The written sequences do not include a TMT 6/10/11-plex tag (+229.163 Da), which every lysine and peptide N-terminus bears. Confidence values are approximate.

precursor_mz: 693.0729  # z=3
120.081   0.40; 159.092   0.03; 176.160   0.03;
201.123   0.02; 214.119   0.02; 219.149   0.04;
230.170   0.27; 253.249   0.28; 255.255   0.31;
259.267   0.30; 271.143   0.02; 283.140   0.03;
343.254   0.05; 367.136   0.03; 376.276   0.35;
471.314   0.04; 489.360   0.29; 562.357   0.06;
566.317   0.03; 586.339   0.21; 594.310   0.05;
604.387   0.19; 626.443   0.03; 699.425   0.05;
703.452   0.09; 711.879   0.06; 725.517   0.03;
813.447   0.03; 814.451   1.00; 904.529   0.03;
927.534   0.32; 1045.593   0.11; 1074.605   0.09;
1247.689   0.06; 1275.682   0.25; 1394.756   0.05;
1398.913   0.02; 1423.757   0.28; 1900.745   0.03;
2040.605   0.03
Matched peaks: 376.28 [y1 +K], 489.36 [y2 +L], 604.39 [y3 +D], 703.45 [y4 +V], 904.53 [y6 +NS], 343.25 [b1 +L], 471.31 [b2 +Q], 586.34 [b3 +D], 699.43 [b4 +L], 814.45 [b5 +D], 927.53 [b6 +L], 1074.61 [b7 +F], 214.12 [VN internal], 120.08 [F immonium], 230.17 [whole tag]
Best match: LQDLDLFVNSVDLK
ID confidence: 0.50
Other possibilities: LQDLDIFVNSVDIK [0.50]

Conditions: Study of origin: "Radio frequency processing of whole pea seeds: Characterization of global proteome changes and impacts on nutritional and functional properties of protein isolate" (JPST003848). The origin of the sample is Lathyrus oleraceus subsp. oleraceus. Yellow pea seeds were treated with radio frequency processing and the protein isolate was analysed by TMT-labelled global proteomics. Runs are fractions of two TMT plexes; the mixed conditions are labelled within each run. Recorded for this sample: material: seed protein isolate. The proteins had been digested by trypsin. Source instrument: Q Exactive.